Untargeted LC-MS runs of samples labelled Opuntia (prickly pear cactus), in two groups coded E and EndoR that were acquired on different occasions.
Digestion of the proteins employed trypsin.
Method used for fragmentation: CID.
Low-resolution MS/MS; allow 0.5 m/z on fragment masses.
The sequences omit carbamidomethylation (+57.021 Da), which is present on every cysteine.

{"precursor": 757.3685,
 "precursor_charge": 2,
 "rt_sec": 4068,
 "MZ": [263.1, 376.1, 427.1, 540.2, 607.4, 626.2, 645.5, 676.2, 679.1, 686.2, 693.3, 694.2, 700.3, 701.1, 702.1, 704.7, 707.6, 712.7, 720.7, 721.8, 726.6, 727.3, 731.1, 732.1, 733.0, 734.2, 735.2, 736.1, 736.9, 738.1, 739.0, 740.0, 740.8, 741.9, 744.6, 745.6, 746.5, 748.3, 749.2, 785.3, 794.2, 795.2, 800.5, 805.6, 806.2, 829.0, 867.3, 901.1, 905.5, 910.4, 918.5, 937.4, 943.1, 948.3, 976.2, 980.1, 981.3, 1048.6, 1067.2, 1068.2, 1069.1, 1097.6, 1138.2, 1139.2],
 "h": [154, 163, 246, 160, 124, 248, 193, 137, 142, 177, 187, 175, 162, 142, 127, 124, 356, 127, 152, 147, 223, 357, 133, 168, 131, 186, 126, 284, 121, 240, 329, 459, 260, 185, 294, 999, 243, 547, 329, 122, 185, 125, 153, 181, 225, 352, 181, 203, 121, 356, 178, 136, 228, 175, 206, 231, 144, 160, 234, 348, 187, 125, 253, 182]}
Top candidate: VYIASWDEFVER (0.95)
Formula: C71H100N16O21
Calculated monoisotopic mass: 1512.7249 Da
Error: -1.6 ppm
Matched intensity: 20%
Cleavages seen: 7 of 11
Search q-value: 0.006
Precursor neutral mass: 1512.722 Da
Residues whose order the peaks leave open: E8-R12
Labelled peaks: 263.1 is b2+, 376.1 is b3+, 626.2 is y10++, 679.1 is y5+, 707.6 is y11++, 748.3 is precursor-H2O++, 794.2 is y6+, 980.1 is y7+, 981.3 is y7+ iso1, 1067.2 is y8+, 1138.2 is y9+, 1139.2 is y9+ iso1